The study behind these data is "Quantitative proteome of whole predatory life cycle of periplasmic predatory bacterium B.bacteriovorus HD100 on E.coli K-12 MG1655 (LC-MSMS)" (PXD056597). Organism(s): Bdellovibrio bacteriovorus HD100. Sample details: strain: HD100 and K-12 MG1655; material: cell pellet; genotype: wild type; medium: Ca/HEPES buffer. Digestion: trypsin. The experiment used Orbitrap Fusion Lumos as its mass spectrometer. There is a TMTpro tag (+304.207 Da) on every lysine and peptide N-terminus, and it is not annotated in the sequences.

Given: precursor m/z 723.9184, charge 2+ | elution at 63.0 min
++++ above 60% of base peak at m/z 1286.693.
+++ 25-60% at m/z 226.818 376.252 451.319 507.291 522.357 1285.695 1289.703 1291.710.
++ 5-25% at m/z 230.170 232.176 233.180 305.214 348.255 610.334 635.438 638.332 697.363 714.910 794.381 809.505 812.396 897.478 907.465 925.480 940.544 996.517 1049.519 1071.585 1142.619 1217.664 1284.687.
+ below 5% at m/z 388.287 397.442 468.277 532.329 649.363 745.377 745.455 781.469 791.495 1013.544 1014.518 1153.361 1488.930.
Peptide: AMMSSLAK
Assignment confidence: very high
Chemical formula: C50[13C]14H113N11[15N]4O17S2
Precursor error: -0.6 ppm
Explained intensity: 48%
Source protein: Soluble lytic murein transglycosylase (Bd2711, Q6MJQ8)
Taxon: Bdellovibrio bacteriovorus
Peak identities: 451.32 y1, 522.36 y2, 635.44 y3, 809.51 y5, 940.54 y6, 1071.59 y7, 376.25 b1, 507.29 b2, 638.33 b3, 812.40 b5, 925.48 b6, 996.52 b7, 791.50 y5-H2O, 794.38 b5-H2O, 907.47 b6-H2O, 348.26 a1, 610.33 a3, 714.91 precursor-H2O^2, 305.21 whole tag